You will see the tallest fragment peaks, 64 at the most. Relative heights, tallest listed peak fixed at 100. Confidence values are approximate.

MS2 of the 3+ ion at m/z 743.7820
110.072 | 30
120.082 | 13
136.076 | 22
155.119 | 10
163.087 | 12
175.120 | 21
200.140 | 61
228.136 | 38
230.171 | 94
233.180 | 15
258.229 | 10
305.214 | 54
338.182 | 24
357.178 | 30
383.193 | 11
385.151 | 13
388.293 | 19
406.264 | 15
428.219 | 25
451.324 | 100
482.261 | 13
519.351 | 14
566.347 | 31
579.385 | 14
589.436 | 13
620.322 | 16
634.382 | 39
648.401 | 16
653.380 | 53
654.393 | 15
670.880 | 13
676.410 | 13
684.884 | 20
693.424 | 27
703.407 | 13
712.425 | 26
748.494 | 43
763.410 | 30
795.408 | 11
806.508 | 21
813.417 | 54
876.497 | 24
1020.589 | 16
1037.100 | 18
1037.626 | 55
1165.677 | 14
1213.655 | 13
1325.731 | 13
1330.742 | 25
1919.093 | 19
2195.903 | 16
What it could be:
1. [TMTpro]-TIDELK[TMTpro]DLNQK[TMTpro] (confidence 99%)
PTMs: a TMTpro tag on the N-terminus, a TMTpro tag on K6 and a TMTpro tag on K11
Chemical formula: C80[13C]21H172N18[15N]6O30
Explained intensity: 29%
Backbone bonds with an ion: 9 of 10
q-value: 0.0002
Source protein: Kinesin heavy chain isoform 5A (Kif5a, P33175)
Protein positions: 727-737
Taxon: Mus musculus
Ions assigned: 451.324 y1, 579.385 y2, 693.424 y3, 806.508 y4, 406.264 b1, 519.351 b2, 634.382 b3, 763.410 b4, 876.497 b5, 712.425 b7^2, 676.410 y3-NH3, 703.407 b7-H2O^2, 305.214 cleaved tag

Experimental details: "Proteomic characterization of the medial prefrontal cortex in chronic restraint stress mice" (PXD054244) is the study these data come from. The sample is from Mus musculus. Protease: trypsin. MS/MS acquired on Orbitrap Fusion Lumos.